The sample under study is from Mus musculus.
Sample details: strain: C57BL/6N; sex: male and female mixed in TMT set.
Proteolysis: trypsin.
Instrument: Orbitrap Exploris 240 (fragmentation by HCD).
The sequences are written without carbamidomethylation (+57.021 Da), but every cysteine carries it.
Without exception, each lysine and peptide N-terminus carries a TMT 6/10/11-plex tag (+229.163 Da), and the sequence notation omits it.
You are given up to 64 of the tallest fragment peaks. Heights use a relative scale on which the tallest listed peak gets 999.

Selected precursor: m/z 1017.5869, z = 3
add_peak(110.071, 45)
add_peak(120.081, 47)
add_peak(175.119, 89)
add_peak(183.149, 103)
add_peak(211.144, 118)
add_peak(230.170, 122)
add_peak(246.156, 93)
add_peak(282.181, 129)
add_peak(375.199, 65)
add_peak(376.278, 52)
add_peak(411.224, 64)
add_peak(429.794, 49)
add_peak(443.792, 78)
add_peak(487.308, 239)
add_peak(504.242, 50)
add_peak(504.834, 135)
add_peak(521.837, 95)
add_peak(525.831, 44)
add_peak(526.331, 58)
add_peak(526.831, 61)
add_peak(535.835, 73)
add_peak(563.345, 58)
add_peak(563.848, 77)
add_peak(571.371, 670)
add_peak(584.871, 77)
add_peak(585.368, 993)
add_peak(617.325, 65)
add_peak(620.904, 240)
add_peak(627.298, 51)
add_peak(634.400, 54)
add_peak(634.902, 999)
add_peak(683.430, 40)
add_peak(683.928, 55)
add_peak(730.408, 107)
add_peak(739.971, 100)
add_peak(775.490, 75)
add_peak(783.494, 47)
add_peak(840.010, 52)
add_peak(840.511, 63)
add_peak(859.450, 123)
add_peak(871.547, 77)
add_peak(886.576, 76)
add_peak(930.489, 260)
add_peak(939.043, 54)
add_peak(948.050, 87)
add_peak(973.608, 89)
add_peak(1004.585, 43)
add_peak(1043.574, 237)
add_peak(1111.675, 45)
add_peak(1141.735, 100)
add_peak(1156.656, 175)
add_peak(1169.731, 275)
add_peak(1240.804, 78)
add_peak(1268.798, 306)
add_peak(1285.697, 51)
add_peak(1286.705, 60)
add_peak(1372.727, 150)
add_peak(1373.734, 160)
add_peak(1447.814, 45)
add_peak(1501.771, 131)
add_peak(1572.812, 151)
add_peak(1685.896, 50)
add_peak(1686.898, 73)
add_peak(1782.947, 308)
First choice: GLKESPVVPLAESELLAEILEEAR [0.99]
Molecular formula: C131[13C]8H234N30[15N]2O43; Mass error: +2.4 ppm; Share of listed intensity explained: 78%; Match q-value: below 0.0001; Organism: Mus musculus; Measured neutral mass: 3049.739 Da
Fragment matches:
y1	175.119
int(PL-CO)	183.149
int(PL)	211.144
whole tag	230.170
y2	246.156
int(PLA)	282.181
y3	375.199
int(PLAE)	411.224
b4++	443.792
b5++	487.308
y4	504.242
b6-H2O++	526.831
b6++	535.835
b7++	585.368
y5	617.325
int(PLAESE)	627.298
b8++	634.902
b9++	683.430
b9++ 13C	683.928
y6	730.408
b10++	739.971
b11++	775.490
b12++	840.010
b12++ 13C	840.511
y7	859.450
b4	886.576
y8	930.489
b14-H2O++	939.043
b14++	948.050
b5	973.608
b15++	1004.585
y9	1043.574
a7	1141.735
y10	1156.656
b7	1169.731
a8	1240.804
b8	1268.798
y11	1285.697
y11 13C	1286.705
y12	1372.727
y12 13C	1373.734
y13	1501.771
y14	1572.812
y15	1685.896
y15 13C	1686.898
y16	1782.947